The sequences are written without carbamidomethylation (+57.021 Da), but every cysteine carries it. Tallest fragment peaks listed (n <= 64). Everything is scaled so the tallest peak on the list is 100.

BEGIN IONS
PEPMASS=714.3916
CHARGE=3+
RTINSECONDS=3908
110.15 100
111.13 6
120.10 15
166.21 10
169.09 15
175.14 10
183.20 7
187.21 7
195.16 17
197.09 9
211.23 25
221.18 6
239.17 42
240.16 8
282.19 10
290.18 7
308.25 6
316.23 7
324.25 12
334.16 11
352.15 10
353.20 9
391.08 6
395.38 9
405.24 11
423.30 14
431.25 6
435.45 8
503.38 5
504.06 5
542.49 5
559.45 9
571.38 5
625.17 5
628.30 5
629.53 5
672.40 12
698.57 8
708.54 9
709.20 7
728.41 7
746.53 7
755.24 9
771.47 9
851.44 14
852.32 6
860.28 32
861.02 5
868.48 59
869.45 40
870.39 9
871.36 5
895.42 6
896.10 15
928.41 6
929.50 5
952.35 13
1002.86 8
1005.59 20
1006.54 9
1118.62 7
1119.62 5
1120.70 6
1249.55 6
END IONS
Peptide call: HTIAPLLFGADHPVLQQQR (99%)
Modified residues: none
Calculated mass: 2140.1542 Da
Intensity explained: 68%
Bond coverage: 14 of 18
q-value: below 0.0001
Residues the ladder does not order: P5-L6, F8-A10
Assignments:
- imm(H), 110.15
- imm(F), 120.10
- y1, 175.14
- a2, 211.23
- b2-H2O, 221.18
- b2, 239.17
- a3, 324.25
- b3-H2O, 334.16
- b3, 352.15
- b4-H2O, 405.24
- b4, 423.30
- y3, 431.25
- y4, 559.45
- y5, 672.40
- y12++, 698.57
- precursor-H2O+++, 708.54
- b7-H2O, 728.41
- b7, 746.53
- y13++, 755.24
- y6, 771.47
- y15++, 860.28
- y7, 868.48
- y7 isotope, 869.45
- y16++, 895.42
- y17++, 952.35
- y18++, 1002.86
- y8, 1005.59
- y8 isotope, 1006.54
- b11-H2O, 1118.62
- b11-H2O isotope, 1119.62
- y9, 1120.70

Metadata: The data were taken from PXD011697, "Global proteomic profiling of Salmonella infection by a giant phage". Experimental condition: organism: Salmonella enterica serovar Typhimurium; material: cells; medium: M9CA medium with glucose. Protease: trypsin. Acquisition instrument: Orbitrap Fusion Lumos. Low-resolution MS/MS; allow 0.5 m/z on fragment masses.